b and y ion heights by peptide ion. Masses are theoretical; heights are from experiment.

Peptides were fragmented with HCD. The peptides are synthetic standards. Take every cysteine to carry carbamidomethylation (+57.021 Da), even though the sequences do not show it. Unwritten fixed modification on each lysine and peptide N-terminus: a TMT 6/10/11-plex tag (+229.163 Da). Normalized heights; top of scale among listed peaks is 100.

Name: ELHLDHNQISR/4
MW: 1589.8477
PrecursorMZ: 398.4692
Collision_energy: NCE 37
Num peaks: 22
175.119 42 y1
262.151 95 y2
305.182 27 b3(2+)
325.513 3 b6(3+)
359.213 100 b1
361.724 2 b4(2+)
363.528 8 b7(3+)
375.235 40 y3
377.701 7 y6(2+)
419.237 42 b5(2+)
435.215 2 y7(2+)
472.297 85 b2
487.766 18 b6(2+)
491.757 1 y8(2+)
503.294 17 y4
544.788 7 b7(2+)
609.356 39 b3
617.337 20 y5
722.440 9 b4
754.395 4 y6
837.467 40 b5
869.422 3 y7

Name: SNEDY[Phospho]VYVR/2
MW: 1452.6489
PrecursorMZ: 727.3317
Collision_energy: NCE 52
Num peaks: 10
175.119 100 y1
274.187 18 y2
317.202 24 b1
431.245 20 b2
437.251 9 y3
536.319 4 y4
560.288 15 b3
675.315 84 b4
779.349 3 y5
918.344 5 b5

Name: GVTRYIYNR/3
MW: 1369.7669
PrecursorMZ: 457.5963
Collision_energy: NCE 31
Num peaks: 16
175.119 74 y1
287.192 18 b1
289.162 17 y2
322.208 51 b4(2+)
364.690 3 y5(2+)
386.260 62 b2
403.740 21 b5(2+)
442.741 5 y6(2+)
452.225 100 y3
460.282 50 b6(2+)
487.308 27 b3
493.264 5 y7(2+)
541.813 30 b7(2+)
565.309 72 y4
598.835 63 b8(2+)
728.373 74 y5